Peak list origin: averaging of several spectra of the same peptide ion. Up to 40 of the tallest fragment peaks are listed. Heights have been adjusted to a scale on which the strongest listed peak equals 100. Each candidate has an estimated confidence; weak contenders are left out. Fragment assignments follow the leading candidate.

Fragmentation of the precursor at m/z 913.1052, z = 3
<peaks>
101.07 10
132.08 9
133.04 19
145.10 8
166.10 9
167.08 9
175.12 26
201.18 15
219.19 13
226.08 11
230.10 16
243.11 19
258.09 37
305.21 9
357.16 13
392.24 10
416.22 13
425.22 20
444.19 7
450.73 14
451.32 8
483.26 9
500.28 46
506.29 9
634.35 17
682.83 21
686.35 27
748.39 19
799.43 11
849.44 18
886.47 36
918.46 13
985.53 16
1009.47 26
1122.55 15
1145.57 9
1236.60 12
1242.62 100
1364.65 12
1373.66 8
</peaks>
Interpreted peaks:
y_1 +R 175.12
y_4 +PVE 500.28
y_6 +GE 686.35
y_7 +L 799.43
y_8 +S 886.47
y_9 +V 985.53
y_10 +C[+57.0215] 1145.57
y_11 +P 1242.62
y_12 +M 1373.66
b_1 +[+304.2054]-S 392.24
b_2 +N 506.29
b_3 +Q 634.35
b_4 +N 748.39
b_5 +T 849.44
b_6 +C[+57.0215] 1009.47
b_7 +I 1122.55
b_8 +N 1236.60
b_9 +Q 1364.65
y_4-NH3 483.26
internal PC[+57.0215]-CO 230.10
internal NQ 243.11
internal PC[+57.0215] 258.09
internal QMP 357.16
internal PC[+57.0215]VS 444.19
Q immonium 101.07
C(cam) immonium 133.04
whole tag 305.21
Hits:
  [+304.2054]-SNQNTC[+57.0215]INQMPC[+57.0215]VSLGEPVER (confidence 99%)
PTMs: an iTRAQ 8-plex tag on the N-terminus, carbamidomethylation on C6 and carbamidomethylation on C12
Formula: C104[13C]7H185N34[15N]O39S3
Intensity explained: 78%
Bond coverage: 17 of 20
Protein's organism: Escherichia coli

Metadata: The sample was taken from Escherichia coli. Peptides were fragmented with HCD.